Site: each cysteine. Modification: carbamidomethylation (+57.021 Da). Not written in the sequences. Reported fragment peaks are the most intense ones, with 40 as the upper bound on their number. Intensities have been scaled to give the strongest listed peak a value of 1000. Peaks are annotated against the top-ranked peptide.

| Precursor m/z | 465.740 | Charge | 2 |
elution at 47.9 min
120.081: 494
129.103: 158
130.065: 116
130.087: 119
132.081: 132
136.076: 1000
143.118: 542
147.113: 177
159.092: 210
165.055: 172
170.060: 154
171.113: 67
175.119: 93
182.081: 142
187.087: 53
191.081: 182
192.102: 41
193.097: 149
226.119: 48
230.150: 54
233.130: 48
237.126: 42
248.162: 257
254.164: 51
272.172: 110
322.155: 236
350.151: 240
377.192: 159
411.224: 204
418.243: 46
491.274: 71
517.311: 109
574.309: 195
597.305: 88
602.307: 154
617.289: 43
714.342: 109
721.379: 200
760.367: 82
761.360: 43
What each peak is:
y1 +K	147.113
y2 +T	248.162
y3 +Y	411.224
y4 +W	597.305
y5 +Y	760.367
b2 +AV	171.113
y1-H2O	129.103
y1-NH3	130.087
y2-H2O	230.150
a2	143.118
internal YW-CO	322.155
internal YW	350.151
Imm-Y	136.076
Imm-W	159.092
Proposed sequence: AVYWYTK
Confidence: secure, 99%
Modifications: none
Theoretical neutral mass: 929.4647 Da
Bond coverage: 5 of 6
From protein: Exported protein (PMI0007, B4F2V3)
Residues: 136-142
Organism: Proteus mirabilis
Residues whose order the peaks leave open: A1-V2

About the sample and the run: The study covers Candida albicans and Proteus mirabilis HI4320. Sample conditions: strain: HI4320; medium: KBM cell culture medium; treatment: none (unconditioned medium); time: 5 h. The peptides result from digestion with trypsin. The spectra were recorded on Q Exactive HF.